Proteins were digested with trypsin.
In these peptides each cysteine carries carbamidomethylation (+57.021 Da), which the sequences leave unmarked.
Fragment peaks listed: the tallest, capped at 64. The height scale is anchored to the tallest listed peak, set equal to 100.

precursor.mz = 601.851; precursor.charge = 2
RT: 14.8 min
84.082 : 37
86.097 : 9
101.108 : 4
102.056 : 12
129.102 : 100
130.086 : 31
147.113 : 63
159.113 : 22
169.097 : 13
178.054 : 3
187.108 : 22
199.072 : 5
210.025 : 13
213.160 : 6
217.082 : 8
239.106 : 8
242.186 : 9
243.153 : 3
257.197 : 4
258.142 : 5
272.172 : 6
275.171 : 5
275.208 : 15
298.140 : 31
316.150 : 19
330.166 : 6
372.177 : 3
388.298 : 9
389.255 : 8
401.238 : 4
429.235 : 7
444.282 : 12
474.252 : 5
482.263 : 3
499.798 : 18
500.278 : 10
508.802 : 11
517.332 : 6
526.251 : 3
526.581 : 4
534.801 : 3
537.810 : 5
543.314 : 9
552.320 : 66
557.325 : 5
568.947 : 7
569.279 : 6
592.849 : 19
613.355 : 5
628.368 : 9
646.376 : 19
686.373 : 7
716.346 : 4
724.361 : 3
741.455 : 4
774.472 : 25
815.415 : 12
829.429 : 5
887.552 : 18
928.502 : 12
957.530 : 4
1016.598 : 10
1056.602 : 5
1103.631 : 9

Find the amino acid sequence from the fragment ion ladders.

The uncharged mass of the precursor at m/z 601.851 (2+) is 1201.687 Da.

y series | from C-terminus | start H2O + H+ (19.018):
y1 147.113: +128.095 = K
y2 275.208: +128.095 = K
y4 517.332: +242.124 = possibly E + L/I, or K + N
y5 646.376: +129.044 = E
y6 774.472: +128.096 = K
y7 887.552: +113.080 = L/I
y8 1016.598: +129.046 = E
y9 1103.631: +87.033 = S
From the final y ion to the full peptide (MH+): 99.06 = V

b series, read from the N-terminus, starting from a proton (1.007):
b2 187.108: +186.101 = possibly S + V
b3 316.150: +129.042 = E
b4 429.235: +113.085 = L/I
b5 557.325: +128.090 = K
b6 686.373: +129.048 = E
b7 815.415: +129.042 = E
b8 928.502: +113.087 = L/I
b9 1056.602: +128.100 = K
Difference between MH+ less water and the last b ion: 128.08 = K

The match is VSELKEELKK (calculated mass 1201.692 Da). The masses do not tell L from I, so that choice is not read from the ladders.

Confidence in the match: 0.99
Peak annotations: [(147.113, "y(1)"), (275.208, "y(2)"), (517.332, "y(4)"), (646.376, "y(5)"), (774.472, "y(6)"), (887.552, "y(7)"), (444.282, "y(7) 2+"), (1016.598, "y(8)"), (508.802, "y(8) 2+"), (1103.631, "y(9)"), (552.320, "y(9) 2+"), (187.108, "b(2)"), (316.150, "b(3)"), (429.235, "b(4)"), (557.325, "b(5)"), (686.373, "b(6)"), (815.415, "b(7)"), (928.502, "b(8)"), (1056.602, "b(9)"), (129.102, "y(1)-H2O"), (130.086, "y(1)-NH3"), (257.197, "y(2)-H2O"), (628.368, "y(5)-H2O"), (499.798, "y(8)-H2O 2+"), (543.314, "y(9)-H2O 2+"), (169.097, "b(2)-H2O"), (298.140, "b(3)-H2O"), (159.113, "a(2)"), (401.238, "a(4)"), (592.849, "prec-H2O 2+"), (199.072, "internal SE-H2O"), (217.082, "internal SE"), (242.186, "internal LK"), (258.142, "internal KE"), (330.166, "internal SEL"), (372.177, "internal EEL"), (84.082, "imm K-NH3"), (86.097, "imm L/I"), (101.108, "imm K"), (102.056, "imm E")]